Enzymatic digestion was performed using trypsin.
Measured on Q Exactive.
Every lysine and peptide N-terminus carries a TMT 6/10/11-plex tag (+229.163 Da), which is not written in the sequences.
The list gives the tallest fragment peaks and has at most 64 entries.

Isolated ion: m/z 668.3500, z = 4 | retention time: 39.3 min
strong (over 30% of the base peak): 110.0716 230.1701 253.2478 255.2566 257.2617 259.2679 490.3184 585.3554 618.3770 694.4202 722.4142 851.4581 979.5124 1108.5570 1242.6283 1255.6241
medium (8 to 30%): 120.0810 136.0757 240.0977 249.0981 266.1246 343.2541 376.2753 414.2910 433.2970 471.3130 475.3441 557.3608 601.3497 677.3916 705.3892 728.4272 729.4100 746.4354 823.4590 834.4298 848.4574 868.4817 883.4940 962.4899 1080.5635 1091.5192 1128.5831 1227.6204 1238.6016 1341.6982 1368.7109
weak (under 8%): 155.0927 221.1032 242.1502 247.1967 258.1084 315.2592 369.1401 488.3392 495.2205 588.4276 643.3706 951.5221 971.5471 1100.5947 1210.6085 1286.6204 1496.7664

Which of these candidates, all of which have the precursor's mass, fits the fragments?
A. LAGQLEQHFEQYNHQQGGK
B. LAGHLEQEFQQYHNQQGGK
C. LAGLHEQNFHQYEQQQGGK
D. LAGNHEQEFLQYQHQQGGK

D.

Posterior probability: 0.99
Ions assigned: [(110.0716, "imm(H)"), (120.0810, "imm(F)"), (136.0757, "imm(Y)"), (230.1701, "tag ion"), (240.0977, "int EQ-H2O"), (242.1502, "int LQ"), (258.1084, "int EQ"), (266.1246, "int QH"), (315.2592, "a1"), (343.2541, "b1"), (376.2753, "y1"), (414.2910, "b2"), (433.2970, "y2"), (471.3130, "b3"), (490.3184, "y3"), (557.3608, "a4"), (585.3554, "b4"), (601.3497, "y4-NH3"), (618.3770, "y4"), (694.4202, "a5"), (705.3892, "b5-NH3"), (722.4142, "b5"), (729.4100, "y5-NH3"), (746.4354, "y5"), (823.4590, "a6"), (834.4298, "b6-NH3"), (851.4581, "b6"), (883.4940, "y6"), (951.5221, "a7"), (962.4899, "b7-NH3"), (979.5124, "b7"), (1080.5635, "a8"), (1108.5570, "b8"), (1238.6016, "b9-NH3"), (1255.6241, "b9"), (1368.7109, "b10"), (1496.7664, "b11")]